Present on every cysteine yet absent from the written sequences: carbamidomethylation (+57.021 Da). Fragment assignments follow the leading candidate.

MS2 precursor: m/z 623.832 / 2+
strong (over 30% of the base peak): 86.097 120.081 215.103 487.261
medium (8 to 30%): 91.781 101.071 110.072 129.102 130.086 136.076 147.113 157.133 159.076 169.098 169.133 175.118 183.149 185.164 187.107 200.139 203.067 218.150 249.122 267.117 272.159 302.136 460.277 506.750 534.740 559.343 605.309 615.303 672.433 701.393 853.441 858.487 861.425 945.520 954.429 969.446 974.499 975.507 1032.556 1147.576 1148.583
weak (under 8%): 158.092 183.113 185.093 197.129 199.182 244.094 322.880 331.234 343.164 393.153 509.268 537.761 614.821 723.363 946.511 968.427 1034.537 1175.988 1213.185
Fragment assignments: 86.097 imm(L/I), 129.102 y1-H2O+, 130.086 y1-NH3+, 147.113 y1+, 187.107 a2+, 200.139 y2-H2O+, 215.103 b2+, 218.150 y2+, 302.136 b3+, 331.234 y3+, 460.277 y4+, 559.343 y5+, 614.821 parent-H2O++, 672.433 y6+, 858.487 y8+, 945.520 y9+, 1032.556 y10+, 1147.576 y11+, 1148.583 y11+ M+1
Potential peptides:
1) VDSSGEIVELAK (99%)
Mods: none; Calculated monoisotopic mass: 1245.6452 Da; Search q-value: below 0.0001; Source protein: MYG1 exonuclease (Myg1, Q9JK81); Protein's organism: Mus musculus; Measured neutral mass: 1245.649 Da

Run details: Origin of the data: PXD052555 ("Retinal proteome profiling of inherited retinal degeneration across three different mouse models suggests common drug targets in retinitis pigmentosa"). Source species: Mus musculus. Retinal proteomes of inherited retinal degeneration mouse models were compared with age- and sex-matched wild-type mice to find shared disease pathways and possible drug targets in retinitis pigmentosa. This set holds the rd10 cohort reared in darkness to postnatal day 28, then moved to cyclic light and sampled at postnatal day 38, with 6 rd10 and 6 wild-type retinas analysed by data-dependent acquisition. Experimental condition: material: retina; genotype: wild type; health: healthy; time: postnatal day 38; setting: dark rearing to postnatal day 28, then cyclic light rearing for 9 days; sex: male. The digesting enzyme was trypsin. Spectra were recorded on Q Exactive using HCD fragmentation.